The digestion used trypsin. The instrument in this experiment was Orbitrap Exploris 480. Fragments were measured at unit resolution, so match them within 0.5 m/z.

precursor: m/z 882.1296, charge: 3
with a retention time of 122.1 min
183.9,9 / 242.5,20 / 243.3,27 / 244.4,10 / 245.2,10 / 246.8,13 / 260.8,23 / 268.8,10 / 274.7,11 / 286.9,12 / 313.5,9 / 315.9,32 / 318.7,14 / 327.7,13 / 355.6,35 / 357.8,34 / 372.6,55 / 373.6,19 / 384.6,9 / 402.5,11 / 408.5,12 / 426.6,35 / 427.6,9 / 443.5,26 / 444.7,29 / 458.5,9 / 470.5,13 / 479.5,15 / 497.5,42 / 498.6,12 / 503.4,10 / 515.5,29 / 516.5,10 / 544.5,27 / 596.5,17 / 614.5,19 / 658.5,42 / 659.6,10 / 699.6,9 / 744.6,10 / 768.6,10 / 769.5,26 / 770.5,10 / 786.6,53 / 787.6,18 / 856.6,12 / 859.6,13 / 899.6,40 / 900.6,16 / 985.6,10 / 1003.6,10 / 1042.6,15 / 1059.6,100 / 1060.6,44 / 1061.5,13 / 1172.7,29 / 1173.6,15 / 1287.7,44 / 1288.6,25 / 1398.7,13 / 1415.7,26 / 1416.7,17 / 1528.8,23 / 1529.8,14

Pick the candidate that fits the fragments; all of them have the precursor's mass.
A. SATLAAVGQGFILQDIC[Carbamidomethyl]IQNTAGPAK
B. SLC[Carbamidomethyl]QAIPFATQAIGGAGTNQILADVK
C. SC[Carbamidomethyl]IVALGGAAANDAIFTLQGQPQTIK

Candidate A.

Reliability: confident, 99%
Peak identities: y10+ at 1059.6, y4+ at 372.6, y8+ at 786.6, y10+ isotope at 1060.6, y12+ at 1287.7, b6-H2O+ at 497.5, y7+ at 658.5, y9+ at 899.6, y11+ at 1172.7, b6+ at 515.5, y6+ at 544.5, y13+ at 1415.7, y5+ at 443.5, y8-NH3+ at 769.5, y12+ isotope at 1288.6, y14+ at 1528.8, b7+ at 614.5, y4+ isotope at 373.6, y8+ isotope at 787.6, b7-H2O+ at 596.5, y13+ isotope at 1416.7, y9+ isotope at 900.6, y11+ isotope at 1173.6, y14+ isotope at 1529.8, b6-H2O+ isotope at 498.6, b10+ at 856.6, y8-H2O+ at 768.6, y8-NH3+ isotope at 770.5, y7+ isotope at 659.6, b11+ at 1003.6, b6+ isotope at 516.5, y13-H2O++ at 699.6